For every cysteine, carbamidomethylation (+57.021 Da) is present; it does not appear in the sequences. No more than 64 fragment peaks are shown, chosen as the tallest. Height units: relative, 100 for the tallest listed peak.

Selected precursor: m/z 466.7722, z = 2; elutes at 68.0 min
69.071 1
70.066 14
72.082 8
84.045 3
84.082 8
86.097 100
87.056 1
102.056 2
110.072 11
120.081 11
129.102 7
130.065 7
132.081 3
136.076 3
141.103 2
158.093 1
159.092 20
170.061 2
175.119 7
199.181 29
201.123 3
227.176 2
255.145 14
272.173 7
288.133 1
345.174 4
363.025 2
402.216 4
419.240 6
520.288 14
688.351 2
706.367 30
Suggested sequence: LIWTFPR
Estimated confidence: 99%
Alternative assignments: none in contention
Formula: C47H69N11O9 | Bond coverage: 5 of 6 | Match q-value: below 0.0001
Explained peaks:
y1 175.119
y2 272.173
y3 419.240
y4 520.288
y5 706.367
b2 227.176
y1-NH3 158.093
y2-NH3 255.145
y3-NH3 402.216
y5-H2O 688.351
y5-NH3^2 345.174
a2 199.181
int WT 288.133
imm. P 70.066
imm. L/I 86.097
imm. F 120.081
imm. W 159.092

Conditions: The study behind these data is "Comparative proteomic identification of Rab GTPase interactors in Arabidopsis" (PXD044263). The biological source of the sample is Arabidopsis thaliana. Conditions of this sample: strain: Col-0; material: roots; treatment: naphthyl acetic acid; dose: 5 µM; time: 3 days after treatment (17 days growth); medium: 0.3x Murashige and Skoog, 1% sucrose, liquid; extract: anti-GFP co-immunoprecipitation of crosslinked microsomes. Digest: trypsin. The measurements were made on Q Exactive.